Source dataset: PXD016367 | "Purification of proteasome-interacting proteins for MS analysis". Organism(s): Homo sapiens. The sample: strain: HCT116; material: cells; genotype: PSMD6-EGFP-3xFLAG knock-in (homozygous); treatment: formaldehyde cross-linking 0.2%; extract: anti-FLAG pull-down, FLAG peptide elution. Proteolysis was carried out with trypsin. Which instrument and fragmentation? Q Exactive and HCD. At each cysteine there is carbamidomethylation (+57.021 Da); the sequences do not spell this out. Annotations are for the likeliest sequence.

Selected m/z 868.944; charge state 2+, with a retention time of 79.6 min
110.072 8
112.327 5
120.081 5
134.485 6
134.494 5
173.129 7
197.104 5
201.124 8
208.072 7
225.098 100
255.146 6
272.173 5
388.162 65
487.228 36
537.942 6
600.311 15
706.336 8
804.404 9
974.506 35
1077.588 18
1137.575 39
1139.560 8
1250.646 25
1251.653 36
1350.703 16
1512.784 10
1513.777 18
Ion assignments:
272.173: y2 +PR
804.404: y7
974.506: y9 +GL
1137.575: y10 +Y
1250.646: y11 +L
1512.784: y13 +YV
225.098: b2 +SH
388.162: b3 +Y
487.228: b4 +V
600.311: b5 +L
255.146: y2-17
197.104: a2
110.072: Imm-H
1251.653: y11 M+1
First choice: SHYVLYGLVAAM[Dioxidation]QPR
Chance of being right: 0.85
Formula: C78H121N21O22S
Explained intensity: 77%
Bond coverage: 7 of 14
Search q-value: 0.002
Protein: 26S proteasome non-ATPase regulatory subunit 2 (PSMD2, Q13200)
Species: Homo sapiens